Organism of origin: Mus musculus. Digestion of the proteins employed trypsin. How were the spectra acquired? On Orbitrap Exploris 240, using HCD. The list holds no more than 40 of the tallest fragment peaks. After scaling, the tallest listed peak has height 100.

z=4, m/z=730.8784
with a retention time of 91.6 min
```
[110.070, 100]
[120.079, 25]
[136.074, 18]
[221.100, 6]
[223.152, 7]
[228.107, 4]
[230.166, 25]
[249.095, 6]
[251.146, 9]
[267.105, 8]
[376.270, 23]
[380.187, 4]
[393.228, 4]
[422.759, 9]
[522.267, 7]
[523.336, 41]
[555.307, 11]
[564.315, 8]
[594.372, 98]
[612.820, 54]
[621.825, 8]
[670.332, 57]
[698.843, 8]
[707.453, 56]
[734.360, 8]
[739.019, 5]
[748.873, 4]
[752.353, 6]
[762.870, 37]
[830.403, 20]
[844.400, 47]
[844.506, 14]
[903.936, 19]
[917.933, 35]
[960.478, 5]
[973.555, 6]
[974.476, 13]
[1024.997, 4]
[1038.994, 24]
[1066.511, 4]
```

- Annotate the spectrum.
  y1+ +K[TMT6plex] at 376.270; y2+ +F at 523.336; y3+ +A at 594.372; y4+ +L at 707.453; y5+ +H at 844.506; y5++ at 422.759; y6+ +E at 973.555; b1+ +[TMT6plex]-Y at 393.228; b2+ +E at 522.267; b4+ +TE at 752.353; b5++ +K[TMT6plex] at 555.307; b6++ +N[Deamidated] at 612.820; b7++ +N[Deamidated] at 670.332; b8++ +G at 698.843; b9++ +A at 734.360; b10++ +G at 762.870; b11++ +Y at 844.400; b12++ +F at 917.933; b13++ +L at 974.476; b14++ +E at 1038.994; int(HL-CO) at 223.152; int(EH-H2O) at 249.095; int(HL) at 251.146; int(EH) at 267.105; int(LEH) at 380.187; imm. H at 110.070; imm. F at 120.079; imm. Y at 136.074; whole tag at 230.166

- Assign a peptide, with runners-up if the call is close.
  1. [TMT6plex]-YETEK[TMT6plex]N[Deamidated]N[Deamidated]GAGYFLEHLAFK[TMT6plex] [0.99]

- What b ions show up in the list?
  b1, b2, b4, b5, b6, b7, b8, b9, b10, b11, b12, b13 and b14.

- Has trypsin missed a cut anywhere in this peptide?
  Yes, 1; the enzyme did not cut after K5.

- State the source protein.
  Cytochrome b-c1 complex subunit 1, mitochondrial (Uqcrc1, Q9CZ13), residues 81 to 99.